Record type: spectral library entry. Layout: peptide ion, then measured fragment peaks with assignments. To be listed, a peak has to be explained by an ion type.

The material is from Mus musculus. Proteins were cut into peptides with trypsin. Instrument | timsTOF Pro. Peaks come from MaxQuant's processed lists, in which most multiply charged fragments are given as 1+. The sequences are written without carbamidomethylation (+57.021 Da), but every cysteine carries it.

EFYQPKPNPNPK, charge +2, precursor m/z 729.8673
249.120,7 a2
277.116,7 b2
358.200,3 y3
422.166,12 b3-H2O
438.229,4 y4-NH3
439.195,2 int(FYQ)
440.178,4 b3
455.260,6 y4
510.284,4 y9++
568.235,4 b4
591.812,3 y10++
665.352,3 y11++
666.352,39 y6
720.865,5 prec-H2O++
794.454,5 y7
874.479,10 y8-NH3
891.501,91 y8
987.465,3 b8-NH3
1002.537,16 y9-NH3
1004.472,3 b8
1019.554,3 y9
1182.625,4 y10
1197.549,2 b10-H2O
1215.575,5 b10
1458.730,100 prec
Assignment confidence: 99%